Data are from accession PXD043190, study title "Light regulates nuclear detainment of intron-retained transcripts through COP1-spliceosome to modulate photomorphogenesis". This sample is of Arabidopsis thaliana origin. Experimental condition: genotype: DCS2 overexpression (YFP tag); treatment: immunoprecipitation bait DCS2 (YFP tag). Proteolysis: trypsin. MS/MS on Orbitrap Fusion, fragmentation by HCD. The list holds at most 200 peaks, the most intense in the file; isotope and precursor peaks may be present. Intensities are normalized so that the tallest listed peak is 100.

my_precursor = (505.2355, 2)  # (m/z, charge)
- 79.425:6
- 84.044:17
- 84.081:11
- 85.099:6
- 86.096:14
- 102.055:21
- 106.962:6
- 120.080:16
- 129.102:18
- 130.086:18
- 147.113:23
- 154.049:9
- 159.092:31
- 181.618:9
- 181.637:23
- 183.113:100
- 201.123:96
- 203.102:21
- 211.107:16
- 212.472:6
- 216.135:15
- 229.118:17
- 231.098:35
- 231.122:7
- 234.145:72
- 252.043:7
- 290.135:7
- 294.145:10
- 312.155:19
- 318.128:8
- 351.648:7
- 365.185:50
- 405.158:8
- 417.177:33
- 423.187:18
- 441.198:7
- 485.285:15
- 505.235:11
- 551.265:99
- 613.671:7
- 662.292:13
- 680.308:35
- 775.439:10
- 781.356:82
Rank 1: EVTEWMSK - 99%
Modifications: none | Elemental formula: C44H68N10O15S | Calculated mass: 1008.4586 Da | Observed mass: 1008.456 Da | Order not fixed by the main ion series: E1-V2
Labelled peaks: y(4) at 551.265, a(2) at 201.123, y(6) at 781.356, y(2) at 234.145, y(3) at 365.185, internal TE at 231.098, y(5) at 680.308, internal TEW at 417.177, imm(W) at 159.092, y(1) at 147.113, a(1) at 102.055, internal TE-CO at 203.102, b(3)-H2O at 312.155, y(1)-H2O at 129.102, y(1)-NH3 at 130.086, b(2) at 229.118, imm(E-H2O) at 84.044, b(2)-H2O at 211.107, y(2)-H2O at 216.135, y(5)-H2O at 662.292, prec^2 at 505.235, imm(K-NH3) at 84.081, internal WMS at 405.158, internal WM at 318.128, internal WM-CO at 290.135, b(4)-H2O at 441.198